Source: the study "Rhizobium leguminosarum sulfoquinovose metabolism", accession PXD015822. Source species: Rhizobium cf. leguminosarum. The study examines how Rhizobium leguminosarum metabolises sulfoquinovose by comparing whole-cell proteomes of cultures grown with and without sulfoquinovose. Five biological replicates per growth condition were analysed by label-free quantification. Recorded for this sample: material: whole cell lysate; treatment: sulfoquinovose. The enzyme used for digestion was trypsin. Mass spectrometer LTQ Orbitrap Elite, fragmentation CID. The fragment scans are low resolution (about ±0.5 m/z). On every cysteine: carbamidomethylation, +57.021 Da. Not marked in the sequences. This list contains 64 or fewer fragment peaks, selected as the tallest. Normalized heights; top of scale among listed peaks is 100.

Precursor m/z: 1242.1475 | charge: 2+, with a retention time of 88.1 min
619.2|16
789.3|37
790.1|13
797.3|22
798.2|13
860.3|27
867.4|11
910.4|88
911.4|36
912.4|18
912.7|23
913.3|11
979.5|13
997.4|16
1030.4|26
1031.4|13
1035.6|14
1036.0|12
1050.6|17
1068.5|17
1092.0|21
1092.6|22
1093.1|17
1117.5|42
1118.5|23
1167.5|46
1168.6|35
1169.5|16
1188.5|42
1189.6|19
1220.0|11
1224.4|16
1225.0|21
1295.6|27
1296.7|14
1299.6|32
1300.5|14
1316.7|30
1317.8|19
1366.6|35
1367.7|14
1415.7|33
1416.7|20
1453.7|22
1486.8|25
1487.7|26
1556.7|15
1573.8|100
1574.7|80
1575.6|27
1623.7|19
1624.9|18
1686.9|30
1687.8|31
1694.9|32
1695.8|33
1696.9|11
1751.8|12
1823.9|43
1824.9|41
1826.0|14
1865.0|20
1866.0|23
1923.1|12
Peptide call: GGADIFVHISAVQASGLAGLTENQK
Reliability: 99%
Modified residues: none | Backbone bonds with an ion: 16 of 24 | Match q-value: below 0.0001 | Protein match: Cold shock domain-containing protein (cspG, A0A154IAX6) | Residues: 24-48
Labelled peaks: y5 619.2, y7 789.3, y8 860.3, y10 1030.4, y11 1117.5, y12 1188.5, y13 1316.7, y14 1415.7, y15 1486.8, y16 1573.8, y17 1686.9, y18 1823.9, y18++ 912.7, y19 1923.1, y20++ 1035.6, y21++ 1092.6, b8 797.3, b9 910.4, b10 997.4, b11 1068.5, b12 1167.5, b13 1295.6, b14 1366.6, b15 1453.7, b17 1623.7, b18 1694.9, b19 1751.8, b20 1865.0, y13-NH3 1299.6, y16-NH3 1556.7, b10-H2O 979.5, b11-H2O 1050.6, b8 iso1 798.2, b9 iso1 911.4, y10 iso1 1031.4, y11 iso1 1118.5, b12 iso1 1168.6, y12 iso1 1189.6, b13 iso1 1296.7, y13-NH3 iso1 1300.5, y13 iso1 1317.8, b14 iso1 1367.7, y14 iso1 1416.7, y15 iso1 1487.7, y16 iso1 1574.7, b17 iso1 1624.9, y17 iso1 1687.8, b18 iso1 1695.8, y18 iso1 1824.9, b20 iso1 1866.0